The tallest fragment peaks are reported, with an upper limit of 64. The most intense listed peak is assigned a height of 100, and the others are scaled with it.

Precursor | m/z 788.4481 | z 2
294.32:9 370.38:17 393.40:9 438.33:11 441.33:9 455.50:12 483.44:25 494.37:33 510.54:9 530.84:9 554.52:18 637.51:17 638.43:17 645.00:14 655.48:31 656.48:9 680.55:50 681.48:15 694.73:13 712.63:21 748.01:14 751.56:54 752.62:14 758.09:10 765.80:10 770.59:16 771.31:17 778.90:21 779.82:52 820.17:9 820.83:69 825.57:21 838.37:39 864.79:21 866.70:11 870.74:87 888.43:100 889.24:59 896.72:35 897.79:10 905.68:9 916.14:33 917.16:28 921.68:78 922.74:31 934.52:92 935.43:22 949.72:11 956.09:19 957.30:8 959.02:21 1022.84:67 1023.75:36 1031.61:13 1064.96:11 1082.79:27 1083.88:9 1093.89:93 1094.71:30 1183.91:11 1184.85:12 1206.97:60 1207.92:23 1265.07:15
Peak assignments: 294.32 [y2], 393.40 [y3], 494.37 [y4], 680.55 [y5], 751.56 [y6], 864.79 [y7], 921.68 [y8], 1022.84 [y9], 1093.89 [y10], 1206.97 [y11], 370.38 [b5], 483.44 [b6], 554.52 [b7], 655.48 [b8], 712.63 [b9], 825.57 [b10], 896.72 [b11], 1082.79 [b12], 1183.91 [b13], 637.51 [b8-H2O], 455.50 [a6], 779.82 [precursor-H2O(2+)], 656.48 [b8 13C], 681.48 [y5 13C], 752.62 [y6 13C], 897.79 [b11 13C], 922.74 [y8 13C], 1023.75 [y9 13C], 1083.88 [b12 13C], 1094.71 [y10 13C], 1207.92 [y11 13C]
Putative peptide: AAGAVIATGIAWTVFK
Match confidence: very high
Runners-up: none in contention
Modifications: none
Chemical formula: C75H118N18O19
Calculated monoisotopic mass: 1574.8821 Da
Precursor error: -0.3 ppm
Neutral mass: 1574.882 Da
Order not fixed by the main ion series: A1-V5, F15-K16

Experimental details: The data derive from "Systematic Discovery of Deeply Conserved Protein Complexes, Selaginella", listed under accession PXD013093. Sampled organism(s): Selaginella moellendorffii. Co-fractionation mass spectrometry of a native protein extract from the spike moss Selaginella moellendorffii to discover conserved protein complexes. One extract from green tissue was separated by size exclusion chromatography and by a triple-column ion exchange series, and each fraction was analysed by LC-MS/MS. Conditions of this sample: run type: fraction series; material: green tissue; extract: native protein extract, size exclusion chromatography; fraction: SEC fraction 33. The proteins had been digested by trypsin. What were the spectra measured on? Orbitrap Fusion Lumos. Expect fragment mass errors of up to 0.5 m/z.